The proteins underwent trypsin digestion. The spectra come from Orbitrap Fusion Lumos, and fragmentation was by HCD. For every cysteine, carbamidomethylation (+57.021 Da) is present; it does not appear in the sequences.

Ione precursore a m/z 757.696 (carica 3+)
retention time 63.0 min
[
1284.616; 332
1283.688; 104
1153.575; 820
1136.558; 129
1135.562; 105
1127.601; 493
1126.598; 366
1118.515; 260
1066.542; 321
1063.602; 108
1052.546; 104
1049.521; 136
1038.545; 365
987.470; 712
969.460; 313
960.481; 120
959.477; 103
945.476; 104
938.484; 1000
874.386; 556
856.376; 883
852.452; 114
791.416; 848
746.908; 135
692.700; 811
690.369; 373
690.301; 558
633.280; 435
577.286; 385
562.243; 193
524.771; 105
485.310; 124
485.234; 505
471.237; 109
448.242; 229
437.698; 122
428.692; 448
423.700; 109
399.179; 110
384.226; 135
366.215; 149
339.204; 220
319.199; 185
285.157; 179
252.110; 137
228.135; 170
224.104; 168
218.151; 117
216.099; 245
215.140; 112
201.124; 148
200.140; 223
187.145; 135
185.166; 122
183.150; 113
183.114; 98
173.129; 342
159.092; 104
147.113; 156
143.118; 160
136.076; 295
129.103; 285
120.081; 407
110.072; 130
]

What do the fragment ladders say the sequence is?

A precursor at m/z 757.696 with charge 3+ means a neutral mass of 2270.066 Da.

Start at 19.018 (water plus a proton) and follow the y series from the C-terminus:
y1 147.113: +128.095 = K
y2 218.151: +71.038 = A
y3 319.199: +101.048 = T
y4 448.242: +129.043 = E
y5 577.286: +129.044 = E
y6 690.369: +113.083 = L/I
y7 791.416: +101.047 = T
y8 938.484: +147.068 = F
y9 1066.542: +128.058 = Q
y10 1153.575: +87.033 = S
y11 1284.616: +131.041 = M
Whole peptide (MH+) minus the last y ion: 986.46 = a gap of unknown composition

b series from the N-terminal end, starting value H+ (1.007):
b2 252.110: +251.103 = a gap that could be H + N
b3 399.179: +147.069 = F
b4 562.243: +163.064 = Y
b5 633.280: +71.037 = A
b6 690.301: +57.021 = G
b8 874.386: +184.085 = a gap that could be P + S
b9 987.470: +113.084 = L/I
b10 1118.515: +131.045 = M

These singly charged ions give only part of the sequence: [gap 251.103]FYAG[gap 184.085]LMSQFTLEETAK. I and L are not distinguished.

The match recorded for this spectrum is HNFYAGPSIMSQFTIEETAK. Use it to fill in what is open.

- HN: calculated 251.102, observed 251.103
- PS: calculated 184.085, observed 184.085
Calculated mass 2270.068 Da; observed 2270.066 Da.

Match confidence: confident, 99%
Ions assigned: 110.072 = H immonium, 120.081 = F immonium, 129.103 = y1-H2O, 136.076 = Y immonium, 147.113 = y1, 187.145 = internal TI-CO, 200.140 = y2-H2O, 201.124 = y2-NH3, 215.140 = internal TI, 216.099 = internal SQ, 218.151 = y2, 252.110 = b2, 319.199 = y3, 399.179 = b3, 428.692 = b8-H2O^2+, 437.698 = b8^2+, 448.242 = y4, 485.234 = b9-H2O^2+, 524.771 = y9-H2O^2+, 562.243 = b4, 577.286 = y5, 633.280 = b5, 690.301 = b6, 690.369 = y6, 791.416 = y7, 856.376 = b8-H2O, 874.386 = b8, 938.484 = y8, 959.477 = a9, 960.481 = a9 13C, 969.460 = b9-H2O, 987.470 = b9, 1049.521 = y9-NH3, 1066.542 = y9, 1118.515 = b10, 1135.562 = y10-H2O, 1136.558 = y10-NH3, 1153.575 = y10, 1284.616 = y11